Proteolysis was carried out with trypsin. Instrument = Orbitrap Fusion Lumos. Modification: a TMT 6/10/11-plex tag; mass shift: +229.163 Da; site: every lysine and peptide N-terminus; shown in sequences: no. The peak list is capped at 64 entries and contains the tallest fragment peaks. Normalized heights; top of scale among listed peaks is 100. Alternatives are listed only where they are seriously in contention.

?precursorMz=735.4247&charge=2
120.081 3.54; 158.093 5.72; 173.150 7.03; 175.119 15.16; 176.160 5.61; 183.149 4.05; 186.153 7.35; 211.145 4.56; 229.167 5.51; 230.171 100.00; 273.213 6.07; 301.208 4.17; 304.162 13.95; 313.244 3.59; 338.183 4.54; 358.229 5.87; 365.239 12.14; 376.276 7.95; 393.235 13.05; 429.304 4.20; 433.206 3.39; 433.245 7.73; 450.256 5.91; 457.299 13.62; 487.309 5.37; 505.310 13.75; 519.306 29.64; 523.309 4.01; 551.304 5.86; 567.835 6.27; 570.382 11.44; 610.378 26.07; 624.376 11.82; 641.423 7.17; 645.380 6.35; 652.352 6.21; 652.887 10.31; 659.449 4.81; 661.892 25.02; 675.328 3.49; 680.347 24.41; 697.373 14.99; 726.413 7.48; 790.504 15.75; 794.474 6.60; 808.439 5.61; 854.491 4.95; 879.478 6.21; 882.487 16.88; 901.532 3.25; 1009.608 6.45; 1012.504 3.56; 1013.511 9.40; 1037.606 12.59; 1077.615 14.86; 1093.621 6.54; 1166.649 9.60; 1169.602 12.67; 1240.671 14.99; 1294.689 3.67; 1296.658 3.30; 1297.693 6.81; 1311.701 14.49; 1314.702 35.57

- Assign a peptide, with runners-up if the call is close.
  YGTEKPLGF 0.99

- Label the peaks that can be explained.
  tag ion = 230.171, b5^2 = 519.306, b4 = 680.347, y5 = 790.504, y8 = 1077.615, b1 = 393.235, b5 = 1037.606, a1 = 365.239, b7^2 = 624.376, b8^2 = 652.887, y4 = 433.245, a5 = 1009.608, int. GTEK = 645.380, b6^2 = 567.835, a4 = 652.352, b2 = 450.256, b3 = 551.304, a3 = 523.309, immonium F = 120.081, y6-18 = 901.532